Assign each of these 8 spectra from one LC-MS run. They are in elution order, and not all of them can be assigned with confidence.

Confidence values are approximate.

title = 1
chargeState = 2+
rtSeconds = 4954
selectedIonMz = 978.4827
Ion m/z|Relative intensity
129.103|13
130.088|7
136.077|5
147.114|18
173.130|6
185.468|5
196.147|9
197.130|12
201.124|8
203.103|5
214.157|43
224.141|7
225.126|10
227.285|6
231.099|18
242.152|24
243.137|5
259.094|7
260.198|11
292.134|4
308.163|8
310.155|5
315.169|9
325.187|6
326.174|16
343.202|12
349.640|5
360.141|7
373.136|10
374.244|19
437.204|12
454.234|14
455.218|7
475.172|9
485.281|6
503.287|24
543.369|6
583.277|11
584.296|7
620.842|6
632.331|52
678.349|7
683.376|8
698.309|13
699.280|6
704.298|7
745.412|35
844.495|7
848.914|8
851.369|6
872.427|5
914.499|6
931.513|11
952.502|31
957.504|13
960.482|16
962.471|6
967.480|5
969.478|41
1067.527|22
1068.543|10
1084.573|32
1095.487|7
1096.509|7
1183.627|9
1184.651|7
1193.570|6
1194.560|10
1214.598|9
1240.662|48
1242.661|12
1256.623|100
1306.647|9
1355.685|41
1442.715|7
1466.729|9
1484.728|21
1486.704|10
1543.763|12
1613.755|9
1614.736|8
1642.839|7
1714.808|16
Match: QLTEEDGVH[Oxidation]SVIEENIK (0.75)
What each peak is: 129.103 y1-18 | 130.088 y1-17 | 147.114 y1 | 203.103 int(TE-28) | 214.157 a2 | 224.141 b2-18 | 225.126 b2-17 | 231.099 int(TE) | 242.152 b2 | 243.137 int(IE) | 259.094 int(EE) | 260.198 y2 | 310.155 int(GVH[Oxidation]) | 325.187 b3-18 | 326.174 b3-17 | 343.202 b3 | 360.141 int(TEE) | 373.136 int(EEN) | 374.244 y3 | 454.234 b4-18 | 455.218 b4-17 | 475.172 int(TEED) | 485.281 y4-18 | 503.287 y4 | 583.277 b5-18 | 620.842 y11^2+ | 632.331 y5 | 678.349 y12^2+ | 698.309 b6-18 | 699.280 b6-17 | 745.412 y6 | 844.495 y7 | 848.914 y15-18^2+ | 914.499 y8-17 | 931.513 y8 | 969.478 parent-18^2+ | 1067.527 y9-17 | 1084.573 y9 | 1095.487 b10-17 | 1183.627 y10 | 1193.570 b11-18 | 1240.662 y11 | 1306.647 b12-18 | 1355.685 y12 | 1466.729 y13-18 | 1484.728 y13 | 1613.755 y14 | 1714.808 y15

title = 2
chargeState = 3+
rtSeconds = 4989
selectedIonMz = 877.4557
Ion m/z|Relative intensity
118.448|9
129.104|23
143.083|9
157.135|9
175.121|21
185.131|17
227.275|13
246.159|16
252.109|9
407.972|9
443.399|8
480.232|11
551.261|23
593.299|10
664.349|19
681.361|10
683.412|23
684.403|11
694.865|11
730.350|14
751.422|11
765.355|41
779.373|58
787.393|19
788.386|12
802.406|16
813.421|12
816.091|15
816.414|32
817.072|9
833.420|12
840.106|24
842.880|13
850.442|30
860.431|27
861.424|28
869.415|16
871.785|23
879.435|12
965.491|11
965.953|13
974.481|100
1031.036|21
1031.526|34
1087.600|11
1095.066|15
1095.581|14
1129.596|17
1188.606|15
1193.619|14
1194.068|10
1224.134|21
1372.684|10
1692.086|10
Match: IAAGEKIPLSQEEITLQGHAFEAR and a sodium ion in place of a proton (+21.982 Da), position not fixed by the fragments (0.90)
What each peak is: 157.135 a2 | 175.121 y1 | 185.131 b2 | 246.159 y2 | 593.299 y5 | 683.412 b7 | 694.865 b13^2+ | 730.350 y6 | 787.393 y7 | 816.091 y22^3+ | 860.431 y15-18^2+ | 869.415 y15^2+ | 871.785 parent-17^3+ | 965.491 y17-18^2+ | 965.953 y17-17^2+ | 974.481 y17^2+ | 1031.036 y18^2+ | 1095.066 y19^2+ | 1129.596 y10

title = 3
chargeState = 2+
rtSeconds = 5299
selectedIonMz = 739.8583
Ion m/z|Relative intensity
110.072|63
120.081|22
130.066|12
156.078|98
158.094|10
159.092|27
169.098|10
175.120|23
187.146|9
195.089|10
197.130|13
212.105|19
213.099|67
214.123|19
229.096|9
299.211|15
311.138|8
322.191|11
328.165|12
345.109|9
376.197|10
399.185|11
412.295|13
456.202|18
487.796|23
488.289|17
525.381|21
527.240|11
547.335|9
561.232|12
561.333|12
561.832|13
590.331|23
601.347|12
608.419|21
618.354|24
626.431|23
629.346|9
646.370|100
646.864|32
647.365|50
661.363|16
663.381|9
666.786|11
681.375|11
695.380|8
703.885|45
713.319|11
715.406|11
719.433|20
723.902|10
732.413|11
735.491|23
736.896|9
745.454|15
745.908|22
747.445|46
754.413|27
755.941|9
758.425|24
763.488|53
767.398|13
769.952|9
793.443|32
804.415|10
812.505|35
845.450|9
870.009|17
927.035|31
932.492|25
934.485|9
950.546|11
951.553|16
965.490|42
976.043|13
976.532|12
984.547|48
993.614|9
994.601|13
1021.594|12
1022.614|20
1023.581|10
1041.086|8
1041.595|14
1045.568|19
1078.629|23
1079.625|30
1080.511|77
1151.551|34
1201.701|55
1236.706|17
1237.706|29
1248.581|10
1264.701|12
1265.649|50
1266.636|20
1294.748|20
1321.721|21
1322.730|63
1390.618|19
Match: VNNADD[Carbamidomethyl]FPNLFR (0.75)
What each peak is: 120.081 F immonium | 158.094 y1-17 | 175.120 y1 | 214.123 b2 | 311.138 b3-17 | 322.191 y2 | 328.165 b3 | 629.346 y5-17 | 646.370 y5 | 793.443 y6 | 965.490 y7 | 1080.511 y8 | 1151.551 y9 | 1248.581 y10-17

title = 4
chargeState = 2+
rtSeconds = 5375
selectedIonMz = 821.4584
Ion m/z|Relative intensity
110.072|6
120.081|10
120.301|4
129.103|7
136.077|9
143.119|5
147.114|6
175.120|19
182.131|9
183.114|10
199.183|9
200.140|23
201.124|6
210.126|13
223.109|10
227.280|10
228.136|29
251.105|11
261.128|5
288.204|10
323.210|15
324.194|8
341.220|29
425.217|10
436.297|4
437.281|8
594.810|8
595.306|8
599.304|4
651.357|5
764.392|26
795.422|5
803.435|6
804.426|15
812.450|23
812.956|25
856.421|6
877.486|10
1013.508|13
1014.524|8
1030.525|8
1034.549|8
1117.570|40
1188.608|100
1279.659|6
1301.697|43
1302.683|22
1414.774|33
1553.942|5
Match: QVLIASH[Oxidation]LPSYELR (0.75)
What each peak is: 110.072 H immonium | 136.077 Y immonium | 175.120 y1 | 200.140 a2 | 210.126 b2-18 | 223.109 int(SY-28) | 228.136 b2 | 251.105 int(SY) | 288.204 y2 | 323.210 b3-18 | 324.194 b3-17 | 341.220 b3 | 425.217 int(IASH[Oxidation]) | 436.297 b4-18 | 437.281 b4-17 | 594.810 y10^2+ | 595.306 y10^2+ isotope | 651.357 y11^2+ | 764.392 y6 | 812.450 parent-18^2+ | 812.956 parent-18^2+ isotope | 877.486 y7 | 1013.508 y8-17 | 1030.525 y8 | 1117.570 y9 | 1188.608 y10 | 1301.697 y11 | 1414.774 y12

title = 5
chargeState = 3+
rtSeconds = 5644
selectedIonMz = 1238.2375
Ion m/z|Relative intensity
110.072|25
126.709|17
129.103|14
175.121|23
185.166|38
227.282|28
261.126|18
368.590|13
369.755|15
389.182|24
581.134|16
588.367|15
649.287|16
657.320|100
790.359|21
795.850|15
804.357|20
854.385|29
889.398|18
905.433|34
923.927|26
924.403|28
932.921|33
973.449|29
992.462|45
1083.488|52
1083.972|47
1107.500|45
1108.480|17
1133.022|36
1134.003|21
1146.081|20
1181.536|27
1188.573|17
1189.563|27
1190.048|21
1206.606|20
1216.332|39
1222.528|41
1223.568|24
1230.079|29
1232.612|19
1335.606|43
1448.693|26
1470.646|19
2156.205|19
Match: MSFSSNLNHYGMTHVASVSDVLLDN[Deamidated]SFTPPC[Carbamidomethyl]QR (0.90)
What each peak is: 110.072 H immonium | 175.121 y1 | 657.320 y5 | 795.850 b14-17^2+ | 804.357 b14^2+ | 889.398 b16^2+ | 905.433 y7 | 923.927 b17-18^2+ | 924.403 b17-17^2+ | 932.921 b17^2+ | 973.449 b18-18^2+ | 992.462 y8 | 1083.488 b20^2+ | 1107.500 y9 | 1133.022 b21^2+ | 1181.536 b10 | 1189.563 b22^2+ | 1222.528 y10 | 1335.606 y11 | 1448.693 y12 | 1470.646 b13

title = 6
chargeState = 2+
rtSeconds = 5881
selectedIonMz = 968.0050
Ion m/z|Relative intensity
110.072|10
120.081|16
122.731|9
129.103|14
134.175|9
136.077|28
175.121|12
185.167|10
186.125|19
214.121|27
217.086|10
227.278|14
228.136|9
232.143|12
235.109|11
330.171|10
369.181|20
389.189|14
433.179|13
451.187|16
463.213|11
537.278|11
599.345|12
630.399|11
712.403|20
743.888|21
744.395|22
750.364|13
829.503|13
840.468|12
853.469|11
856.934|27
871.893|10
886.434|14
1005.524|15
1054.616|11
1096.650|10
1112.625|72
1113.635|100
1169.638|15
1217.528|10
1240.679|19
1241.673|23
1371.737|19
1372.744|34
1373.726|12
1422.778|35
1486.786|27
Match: SFSEIMQPWAQTVVVGR (0.99)
What each peak is: 120.081 F immonium | 175.121 y1 | 232.143 y2 | 235.109 b2 | 330.171 int(SEI) | 433.179 b4-18 | 451.187 b4 | 630.399 y6 | 829.503 y8 | 1112.625 y10 | 1240.679 y11 | 1241.673 y11 isotope | 1371.737 y12

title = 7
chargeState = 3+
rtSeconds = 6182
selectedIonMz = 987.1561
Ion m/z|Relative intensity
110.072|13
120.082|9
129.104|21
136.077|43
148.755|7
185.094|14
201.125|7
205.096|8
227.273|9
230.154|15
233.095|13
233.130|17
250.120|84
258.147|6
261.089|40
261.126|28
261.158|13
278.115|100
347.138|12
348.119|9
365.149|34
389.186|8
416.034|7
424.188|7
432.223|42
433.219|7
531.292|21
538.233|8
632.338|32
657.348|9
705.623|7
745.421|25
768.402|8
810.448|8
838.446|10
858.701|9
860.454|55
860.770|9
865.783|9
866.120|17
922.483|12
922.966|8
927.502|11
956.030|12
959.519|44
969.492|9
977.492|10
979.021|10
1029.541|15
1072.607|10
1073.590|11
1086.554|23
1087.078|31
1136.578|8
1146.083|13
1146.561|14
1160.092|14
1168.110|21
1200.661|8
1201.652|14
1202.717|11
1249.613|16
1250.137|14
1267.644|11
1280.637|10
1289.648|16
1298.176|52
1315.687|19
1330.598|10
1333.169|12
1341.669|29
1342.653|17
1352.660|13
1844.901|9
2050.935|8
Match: NYSPYYNTID[Carbamidomethyl]DLKDQIVDLTVGNNK (0.25); NYSPYYNTIDD[Carbamidomethyl]LKDQIVDLTVGNNK (0.25); NYSPYYNTIDDLK[Carbamidomethyl]DQIVDLTVGNNK (0.25)
These differ only in where the modification sits.
What each peak is, taking the likeliest candidate: 129.104 y1-18 | 136.077 Y immonium | 185.094 int(SP) | 201.125 int(TV) | 233.130 int(PY-28) | 250.120 a2 | 258.147 int(TVG) | 261.089 b2-17 | 261.126 int(PY) | 261.158 y2 | 278.115 b2 | 347.138 b3-18 | 348.119 b3-17 | 365.149 b3 | 424.188 int(PYY) | 432.223 y4 | 531.292 y5 | 538.233 int(PYYN) | 632.338 y6 | 745.421 y7 | 860.454 y8 | 922.483 y16^2+ | 959.519 y9 | 979.021 y17^2+ | 1029.541 y18^2+ | 1072.607 y10 | 1086.554 y19^2+ | 1168.110 y20^2+ | 1200.661 y11 | 1249.613 y21^2+ | 1289.648 y22-17^2+ | 1298.176 y22^2+ | 1315.687 y12 | 1333.169 y23-17^2+ | 1341.669 y23^2+

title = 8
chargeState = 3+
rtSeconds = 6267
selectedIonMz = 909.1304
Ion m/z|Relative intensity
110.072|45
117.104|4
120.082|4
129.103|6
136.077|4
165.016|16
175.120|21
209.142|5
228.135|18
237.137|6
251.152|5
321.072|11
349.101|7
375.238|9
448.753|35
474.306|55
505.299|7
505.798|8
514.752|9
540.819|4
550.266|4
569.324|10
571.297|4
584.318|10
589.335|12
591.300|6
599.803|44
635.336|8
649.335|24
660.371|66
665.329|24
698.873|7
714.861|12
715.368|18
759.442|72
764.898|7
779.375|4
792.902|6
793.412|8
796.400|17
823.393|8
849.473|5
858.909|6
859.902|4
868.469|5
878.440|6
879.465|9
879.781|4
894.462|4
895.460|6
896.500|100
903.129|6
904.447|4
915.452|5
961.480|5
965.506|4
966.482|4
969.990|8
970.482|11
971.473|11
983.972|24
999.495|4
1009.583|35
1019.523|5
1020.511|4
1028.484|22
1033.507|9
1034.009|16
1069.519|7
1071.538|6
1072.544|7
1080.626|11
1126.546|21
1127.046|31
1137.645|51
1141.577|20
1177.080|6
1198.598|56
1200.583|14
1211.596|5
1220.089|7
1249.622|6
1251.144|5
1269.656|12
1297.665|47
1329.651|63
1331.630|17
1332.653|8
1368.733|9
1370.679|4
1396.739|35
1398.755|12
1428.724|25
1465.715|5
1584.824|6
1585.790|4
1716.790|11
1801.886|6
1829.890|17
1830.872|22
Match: none found

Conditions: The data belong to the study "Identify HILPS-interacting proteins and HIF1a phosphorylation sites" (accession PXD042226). Sample species: Homo sapiens. Sample details: material: RNA pull-down eluate; treatment: bait: biotinylated antisense HILPS RNA (control). The peptides result from digestion with trypsin. Fragmentation by HCD; spectra measured on Q Exactive.